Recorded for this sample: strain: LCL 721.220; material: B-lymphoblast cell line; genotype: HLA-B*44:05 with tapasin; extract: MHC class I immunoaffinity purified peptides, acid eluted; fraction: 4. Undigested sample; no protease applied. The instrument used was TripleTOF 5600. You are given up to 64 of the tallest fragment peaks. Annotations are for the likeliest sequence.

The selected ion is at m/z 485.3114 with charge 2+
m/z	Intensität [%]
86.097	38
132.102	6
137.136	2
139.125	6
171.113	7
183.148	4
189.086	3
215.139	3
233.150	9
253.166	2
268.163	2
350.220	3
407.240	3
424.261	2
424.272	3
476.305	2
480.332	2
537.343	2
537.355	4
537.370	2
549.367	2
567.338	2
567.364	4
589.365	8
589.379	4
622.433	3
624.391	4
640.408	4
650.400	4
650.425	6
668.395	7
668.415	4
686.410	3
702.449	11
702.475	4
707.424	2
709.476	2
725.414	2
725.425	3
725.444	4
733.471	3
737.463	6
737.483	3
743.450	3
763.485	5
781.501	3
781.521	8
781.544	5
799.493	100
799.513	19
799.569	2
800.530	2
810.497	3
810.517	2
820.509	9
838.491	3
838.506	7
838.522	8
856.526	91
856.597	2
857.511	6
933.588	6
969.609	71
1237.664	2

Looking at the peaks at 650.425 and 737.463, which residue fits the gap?
The observed gap, 87.038, agrees with the residue mass of serine (S), 87.032.

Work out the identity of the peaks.
- y1, 132.102
- y2, 233.150
- y5, 589.365
- y6, 702.449
- y7, 799.513
- y8, 856.526
- b2, 171.113
- b3, 268.163
- b5, 537.355
- b6, 650.425
- b7, 737.463
- b8, 838.522
- y2-H2O, 215.139
- y7-H2O, 781.501
- b8-H2O, 820.509
- a7, 709.476
- a8, 810.517
- precursor-H2O++, 476.305
- precursor, 969.609
- internal ST, 189.086
- internal PLRL, 480.332
- internal PLRLS, 567.364
- imm L/I, 86.097

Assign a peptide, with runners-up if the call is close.
IGPLRLSTL - 99%

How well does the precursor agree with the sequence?
m/z (calc) = 485.3082; error = +6.6 ppm.

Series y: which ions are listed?
y1, y2, y5, y6, y7 and y8.